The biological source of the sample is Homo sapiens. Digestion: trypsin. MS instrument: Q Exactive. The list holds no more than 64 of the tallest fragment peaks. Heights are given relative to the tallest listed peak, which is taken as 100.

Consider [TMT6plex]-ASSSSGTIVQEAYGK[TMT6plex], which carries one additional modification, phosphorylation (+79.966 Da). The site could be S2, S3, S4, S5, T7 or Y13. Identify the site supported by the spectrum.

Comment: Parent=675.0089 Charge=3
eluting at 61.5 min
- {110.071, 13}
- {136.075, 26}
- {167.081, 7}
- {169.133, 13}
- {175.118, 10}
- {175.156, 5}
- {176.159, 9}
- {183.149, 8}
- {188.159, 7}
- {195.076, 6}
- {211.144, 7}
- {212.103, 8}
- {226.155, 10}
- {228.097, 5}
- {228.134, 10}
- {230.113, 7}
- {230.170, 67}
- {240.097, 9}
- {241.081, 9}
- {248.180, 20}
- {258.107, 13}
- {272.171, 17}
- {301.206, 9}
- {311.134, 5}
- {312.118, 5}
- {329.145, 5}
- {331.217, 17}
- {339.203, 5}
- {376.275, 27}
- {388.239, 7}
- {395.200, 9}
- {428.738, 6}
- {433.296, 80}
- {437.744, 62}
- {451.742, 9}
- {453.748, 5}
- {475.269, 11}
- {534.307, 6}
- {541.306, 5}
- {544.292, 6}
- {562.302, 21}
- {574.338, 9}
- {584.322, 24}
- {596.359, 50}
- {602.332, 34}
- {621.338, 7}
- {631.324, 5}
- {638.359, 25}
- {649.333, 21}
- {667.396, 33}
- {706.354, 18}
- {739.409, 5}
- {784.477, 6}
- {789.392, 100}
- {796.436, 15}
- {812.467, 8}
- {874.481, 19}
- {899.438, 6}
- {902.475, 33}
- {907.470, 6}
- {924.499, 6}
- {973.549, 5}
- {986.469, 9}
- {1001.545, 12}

Answer: T7 ([TMT6plex]-ASSSSGT[Phospho]IVQEAYGK[TMT6plex]). T7 fits b5 at 649.333 and b6 at 706.354; the alternative, S5, fails to. b4 at 562.302, b5 at 649.333 and b6 at 706.354 can be matched with the modification on T7, but not with it on S4. The ions b4 at 562.302, b5 at 649.333 and b6 at 706.354 fit T7 and not S3.

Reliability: 99%
Assigned peaks: 136.08 is imm Y, 228.13 is internal-VQ, 230.11 is internal-QE-CO, 230.17 is whole tag, 240.10 is internal-QE-H2O, 258.11 is internal-QE, 301.21 is b1, 311.13 is internal-QEA-H2O, 329.15 is internal-QEA, 376.28 is y1, 388.24 is b2, 433.30 is y2, 453.75 is y6-H2O++, 475.27 is b3, 534.31 is a4, 544.29 is b4-H2O, 562.30 is b4, 596.36 is y3, 621.34 is a5, 631.32 is b5-H2O, 649.33 is b5, 667.40 is y4, 706.35 is b6, 789.39 is b7-H3PO4, 796.44 is y5, 902.48 is b8-H3PO4, 907.47 is y6-NH3, 924.50 is y6, 1001.55 is b9-H3PO4